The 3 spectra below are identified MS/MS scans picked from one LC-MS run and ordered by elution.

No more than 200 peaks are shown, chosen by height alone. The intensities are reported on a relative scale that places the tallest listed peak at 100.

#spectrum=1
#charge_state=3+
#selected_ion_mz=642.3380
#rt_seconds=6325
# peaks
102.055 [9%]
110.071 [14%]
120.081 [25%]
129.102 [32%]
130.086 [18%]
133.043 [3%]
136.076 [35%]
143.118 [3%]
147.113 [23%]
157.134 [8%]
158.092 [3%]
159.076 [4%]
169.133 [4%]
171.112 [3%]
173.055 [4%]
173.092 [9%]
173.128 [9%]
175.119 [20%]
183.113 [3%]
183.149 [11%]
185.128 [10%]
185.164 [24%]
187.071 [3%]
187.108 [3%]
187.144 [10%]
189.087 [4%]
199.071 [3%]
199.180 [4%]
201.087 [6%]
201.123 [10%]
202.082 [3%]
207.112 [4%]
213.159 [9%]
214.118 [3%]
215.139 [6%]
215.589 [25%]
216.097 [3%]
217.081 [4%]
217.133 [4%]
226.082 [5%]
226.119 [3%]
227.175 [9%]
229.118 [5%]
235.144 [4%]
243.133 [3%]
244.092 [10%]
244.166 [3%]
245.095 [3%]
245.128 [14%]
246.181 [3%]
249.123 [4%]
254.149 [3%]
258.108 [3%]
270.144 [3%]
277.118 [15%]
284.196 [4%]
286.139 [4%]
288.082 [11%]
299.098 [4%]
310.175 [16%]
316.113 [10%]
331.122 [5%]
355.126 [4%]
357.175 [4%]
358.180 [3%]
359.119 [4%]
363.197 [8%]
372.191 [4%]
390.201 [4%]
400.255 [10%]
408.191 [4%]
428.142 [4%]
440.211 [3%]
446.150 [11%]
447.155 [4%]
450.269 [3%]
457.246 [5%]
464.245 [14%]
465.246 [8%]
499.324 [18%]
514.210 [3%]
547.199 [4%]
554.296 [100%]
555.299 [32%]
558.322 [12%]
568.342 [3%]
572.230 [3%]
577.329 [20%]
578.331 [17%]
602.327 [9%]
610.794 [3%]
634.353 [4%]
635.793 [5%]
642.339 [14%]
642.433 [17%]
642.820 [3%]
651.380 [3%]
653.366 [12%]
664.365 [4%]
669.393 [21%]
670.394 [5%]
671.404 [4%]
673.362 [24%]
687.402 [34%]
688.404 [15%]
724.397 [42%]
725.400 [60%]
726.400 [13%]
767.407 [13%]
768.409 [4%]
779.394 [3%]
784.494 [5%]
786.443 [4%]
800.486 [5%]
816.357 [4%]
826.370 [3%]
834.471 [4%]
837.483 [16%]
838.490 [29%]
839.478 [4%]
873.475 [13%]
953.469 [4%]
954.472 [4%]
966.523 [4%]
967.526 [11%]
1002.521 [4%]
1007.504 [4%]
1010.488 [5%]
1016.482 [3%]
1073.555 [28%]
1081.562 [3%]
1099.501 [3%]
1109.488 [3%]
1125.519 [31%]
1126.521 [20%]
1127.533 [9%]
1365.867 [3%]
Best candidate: KTAVVSTIN(deam)GDANVPFYK
Assignment confidence: strong
Formula: C87H137N21O28
Intensity explained: 40%
Peak labels: 120.081 (immonium F) | 129.102 (y1-18) | 130.086 (y1-17) | 136.076 (immonium Y) | 147.113 (y1) | 244.092 (int. GDA) | 245.095 (int. GDA iso1) | 286.139 (int. IN(deam)G) | 288.082 (int. N(deam)GD) | 310.175 (y2) | 359.119 (int. N(deam)GDA) | 400.255 (b4) | 408.191 (int. PFY) | 457.246 (y3) | 499.324 (b5) | 554.296 (y4) | 555.299 (y4 iso1) | 568.342 (b6-18) | 610.794 (y11-18(2+)) | 642.339 (parent(3+)) | 653.366 (y5) | 669.393 (b7-18) | 670.394 (b7-18 iso1) | 687.402 (b7) | 688.404 (b7 iso1) | 767.407 (y6) | 768.409 (y6 iso1) | 800.486 (b8) | 953.469 (y8) | 954.472 (y8 iso1) | 1010.488 (y9) | 1125.519 (y10) | 1126.521 (y10 iso1) | 1127.533 (y10 iso2)

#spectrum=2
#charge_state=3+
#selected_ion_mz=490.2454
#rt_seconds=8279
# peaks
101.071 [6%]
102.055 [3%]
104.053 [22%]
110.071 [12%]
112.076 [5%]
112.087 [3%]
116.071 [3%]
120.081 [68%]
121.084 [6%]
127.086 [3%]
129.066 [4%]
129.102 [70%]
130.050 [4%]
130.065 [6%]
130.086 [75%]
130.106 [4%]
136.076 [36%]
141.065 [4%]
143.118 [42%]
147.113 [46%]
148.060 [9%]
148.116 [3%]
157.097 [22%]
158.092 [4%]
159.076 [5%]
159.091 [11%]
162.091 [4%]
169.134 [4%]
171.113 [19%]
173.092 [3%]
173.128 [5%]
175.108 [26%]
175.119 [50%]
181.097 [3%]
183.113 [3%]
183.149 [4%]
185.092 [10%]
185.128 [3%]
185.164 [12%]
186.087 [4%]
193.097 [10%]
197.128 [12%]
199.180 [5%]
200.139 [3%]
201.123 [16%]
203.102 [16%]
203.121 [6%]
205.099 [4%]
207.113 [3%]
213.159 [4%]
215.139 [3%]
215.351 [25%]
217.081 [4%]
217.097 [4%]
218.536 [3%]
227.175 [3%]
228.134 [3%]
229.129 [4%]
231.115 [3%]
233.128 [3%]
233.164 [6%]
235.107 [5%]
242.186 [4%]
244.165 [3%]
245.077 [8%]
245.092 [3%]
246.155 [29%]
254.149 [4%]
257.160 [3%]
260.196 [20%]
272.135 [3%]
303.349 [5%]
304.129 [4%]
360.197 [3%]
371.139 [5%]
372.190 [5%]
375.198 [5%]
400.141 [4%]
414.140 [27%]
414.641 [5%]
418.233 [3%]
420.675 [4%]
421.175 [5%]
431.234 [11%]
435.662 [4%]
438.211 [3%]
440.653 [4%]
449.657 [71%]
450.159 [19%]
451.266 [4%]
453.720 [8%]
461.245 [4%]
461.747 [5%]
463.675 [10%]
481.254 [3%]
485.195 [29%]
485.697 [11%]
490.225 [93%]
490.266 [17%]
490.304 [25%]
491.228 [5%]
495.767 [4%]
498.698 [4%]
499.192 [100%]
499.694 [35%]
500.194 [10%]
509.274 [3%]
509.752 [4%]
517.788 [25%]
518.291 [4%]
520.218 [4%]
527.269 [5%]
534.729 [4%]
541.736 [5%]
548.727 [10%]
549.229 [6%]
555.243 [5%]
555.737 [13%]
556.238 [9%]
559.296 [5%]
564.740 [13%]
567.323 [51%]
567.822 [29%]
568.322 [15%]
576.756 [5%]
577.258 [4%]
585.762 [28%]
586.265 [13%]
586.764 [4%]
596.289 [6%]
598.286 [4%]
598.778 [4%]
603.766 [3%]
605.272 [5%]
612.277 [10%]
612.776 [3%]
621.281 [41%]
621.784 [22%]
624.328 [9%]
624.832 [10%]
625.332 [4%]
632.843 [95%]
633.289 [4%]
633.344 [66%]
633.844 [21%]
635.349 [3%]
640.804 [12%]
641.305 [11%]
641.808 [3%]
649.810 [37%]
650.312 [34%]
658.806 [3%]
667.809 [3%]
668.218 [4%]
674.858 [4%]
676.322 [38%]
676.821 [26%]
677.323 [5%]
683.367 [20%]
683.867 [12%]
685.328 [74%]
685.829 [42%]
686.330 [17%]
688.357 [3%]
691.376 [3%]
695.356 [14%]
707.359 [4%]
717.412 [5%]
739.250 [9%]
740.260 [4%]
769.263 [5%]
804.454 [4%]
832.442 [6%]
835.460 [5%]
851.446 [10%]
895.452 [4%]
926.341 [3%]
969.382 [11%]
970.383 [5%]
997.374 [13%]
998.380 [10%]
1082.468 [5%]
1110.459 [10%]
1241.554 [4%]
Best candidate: VAGGMSMPVEVILK with a calcium ion in place of two protons (+37.947 Da) (unlocalised)
Assignment confidence: strong
Peak labels: 104.053 (immonium M) | 129.102 (y1-18) | 130.086 (y1-17) | 143.118 (a2) | 147.113 (y1) | 148.116 (y1 iso1) | 171.113 (b2) | 186.087 (int. AGG) | 200.139 (a3) | 228.134 (b3) | 242.186 (y2-18) | 260.196 (y2) | 418.233 (y7(2+)) | 527.269 (y9(2+)) | 640.804 (y12-18(2+)) | 641.305 (y12-18(2+) iso1) | 641.808 (y12-18(2+) iso2) | 649.810 (y12(2+)) | 650.312 (y12(2+) iso1) | 676.322 (y13-18(2+)) | 676.821 (y13-18(2+) iso1) | 677.323 (y13-18(2+) iso2) | 685.328 (y13(2+)) | 685.829 (y13(2+) iso1) | 686.330 (y13(2+) iso2) | 835.460 (y7) | 969.382 (a10) | 970.383 (a10 iso1) | 997.374 (b10) | 998.380 (b10 iso1)

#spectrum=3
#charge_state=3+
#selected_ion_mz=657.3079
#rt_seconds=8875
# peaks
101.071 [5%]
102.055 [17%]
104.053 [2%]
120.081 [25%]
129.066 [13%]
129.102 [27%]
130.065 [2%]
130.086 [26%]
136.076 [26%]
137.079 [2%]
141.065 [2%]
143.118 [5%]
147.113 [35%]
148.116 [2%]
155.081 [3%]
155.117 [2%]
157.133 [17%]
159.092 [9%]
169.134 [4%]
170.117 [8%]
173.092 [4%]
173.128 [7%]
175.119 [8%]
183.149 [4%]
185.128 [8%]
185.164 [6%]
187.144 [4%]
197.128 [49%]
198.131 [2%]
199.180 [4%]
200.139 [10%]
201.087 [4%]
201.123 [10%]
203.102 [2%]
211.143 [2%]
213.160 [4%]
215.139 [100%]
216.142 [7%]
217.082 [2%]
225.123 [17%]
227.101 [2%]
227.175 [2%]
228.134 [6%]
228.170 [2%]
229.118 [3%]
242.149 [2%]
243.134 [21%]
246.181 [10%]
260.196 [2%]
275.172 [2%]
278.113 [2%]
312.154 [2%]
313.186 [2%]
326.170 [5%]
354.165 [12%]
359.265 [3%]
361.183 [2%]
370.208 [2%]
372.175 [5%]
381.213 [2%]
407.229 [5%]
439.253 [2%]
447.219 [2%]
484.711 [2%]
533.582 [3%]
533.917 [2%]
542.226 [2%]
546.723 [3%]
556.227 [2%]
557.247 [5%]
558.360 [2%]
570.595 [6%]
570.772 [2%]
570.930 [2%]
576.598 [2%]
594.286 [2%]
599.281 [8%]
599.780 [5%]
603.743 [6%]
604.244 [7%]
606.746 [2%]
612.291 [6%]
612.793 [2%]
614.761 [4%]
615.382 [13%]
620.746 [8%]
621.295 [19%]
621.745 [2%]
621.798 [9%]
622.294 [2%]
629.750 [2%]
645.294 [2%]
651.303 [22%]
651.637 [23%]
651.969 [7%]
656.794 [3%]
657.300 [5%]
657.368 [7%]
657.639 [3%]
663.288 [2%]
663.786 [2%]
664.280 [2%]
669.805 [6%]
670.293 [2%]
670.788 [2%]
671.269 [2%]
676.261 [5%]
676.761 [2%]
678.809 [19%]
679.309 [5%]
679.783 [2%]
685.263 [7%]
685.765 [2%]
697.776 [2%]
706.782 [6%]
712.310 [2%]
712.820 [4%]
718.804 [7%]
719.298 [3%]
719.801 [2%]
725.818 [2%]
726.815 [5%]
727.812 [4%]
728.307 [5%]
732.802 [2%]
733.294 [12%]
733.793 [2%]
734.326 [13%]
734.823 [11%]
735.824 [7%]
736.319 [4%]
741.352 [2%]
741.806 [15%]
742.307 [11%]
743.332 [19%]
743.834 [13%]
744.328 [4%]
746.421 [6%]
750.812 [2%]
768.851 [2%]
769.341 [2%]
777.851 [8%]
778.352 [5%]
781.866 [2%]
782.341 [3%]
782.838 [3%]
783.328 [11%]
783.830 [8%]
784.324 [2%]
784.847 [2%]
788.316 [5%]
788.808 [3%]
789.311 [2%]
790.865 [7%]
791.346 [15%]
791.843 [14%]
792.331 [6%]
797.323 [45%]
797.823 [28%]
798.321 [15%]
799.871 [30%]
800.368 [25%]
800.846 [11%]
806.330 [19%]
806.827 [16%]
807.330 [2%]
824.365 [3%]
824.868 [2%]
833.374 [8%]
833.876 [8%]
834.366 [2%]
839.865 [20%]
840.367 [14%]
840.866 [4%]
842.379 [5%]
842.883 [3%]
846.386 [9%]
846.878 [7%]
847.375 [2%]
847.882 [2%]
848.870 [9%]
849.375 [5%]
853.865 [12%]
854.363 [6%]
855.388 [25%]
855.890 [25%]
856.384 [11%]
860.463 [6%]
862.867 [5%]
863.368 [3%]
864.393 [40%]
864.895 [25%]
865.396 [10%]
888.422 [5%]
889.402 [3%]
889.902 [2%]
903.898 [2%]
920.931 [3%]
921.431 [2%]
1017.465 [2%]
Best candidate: EIELEDTLENMGAQLVK + a calcium ion in place of two protons (+37.947 Da) (site open)
Assignment confidence: strong
Peak labels: 101.071 (immonium Q) | 102.055 (a1) | 104.053 (immonium M) | 129.066 (int. GA) | 129.102 (y1-18) | 130.086 (y1-17) | 147.113 (y1) | 148.116 (y1 iso1) | 185.164 (int. LV-28) | 213.160 (int. LV) | 215.139 (a2) | 216.142 (a2 iso1) | 217.082 (int. DT) | 225.123 (b2-18) | 228.170 (y2-18) | 242.149 (int. QL) | 243.134 (b2) | 246.181 (y2) | 313.186 (int. AQL) | 354.165 (b3-18) | 359.265 (y3) | 370.208 (int. GAQL) | 372.175 (b3) | 533.582 (y14(3+)) | 533.917 (y14(3+) iso1) | 558.360 (y5) | 570.772 (y10(2+)) | 576.598 (y15(3+)) | 612.291 (y11-18(2+)) | 612.793 (y11-18(2+) iso1) | 615.382 (y6) | 621.295 (y11(2+)) | 621.798 (y11(2+) iso1) | 622.294 (y11(2+) iso2) | 651.303 (parent-18(3+)) | 651.637 (parent-18(3+) iso1) | 651.969 (parent-18(3+) iso2) | 669.805 (y12-18(2+)) | 670.293 (y12-17(2+)) | 678.809 (y12(2+)) | 679.309 (y12(2+) iso1) | 734.326 (y13-18(2+)) | 734.823 (y13-18(2+) iso1) | 743.332 (y13(2+)) | 743.834 (y13(2+) iso1) | 746.421 (y7) | 790.865 (y14-18(2+)) | 799.871 (y14(2+)) | 800.368 (y14(2+) iso1) | 855.388 (y15-18(2+)) | 855.890 (y15-18(2+) iso1) | 856.384 (y15-18(2+) iso2) | 860.463 (y8) | 864.393 (y15(2+)) | 864.895 (y15(2+) iso1) | 865.396 (y15(2+) iso2) | 920.931 (y16(2+)) | 921.431 (y16(2+) iso1)

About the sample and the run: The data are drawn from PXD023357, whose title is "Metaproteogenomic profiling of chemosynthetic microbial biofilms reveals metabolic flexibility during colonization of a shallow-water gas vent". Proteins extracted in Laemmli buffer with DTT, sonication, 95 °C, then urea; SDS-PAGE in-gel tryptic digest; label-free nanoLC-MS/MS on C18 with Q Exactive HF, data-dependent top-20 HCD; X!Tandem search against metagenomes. The sample: organism: microbial mat metagenome (Epsilon- and Gammaproteobacteria); material: filamentous microbial biofilm; setting: shallow-water marine gas vent, about 3 m depth; extract: total protein, Laemmli buffer and urea, in-gel trypsin digest; method: label-free nanoLC-MS/MS, C18, Q Exactive HF, data-dependent acquisition. Protein digestion was performed with trypsin.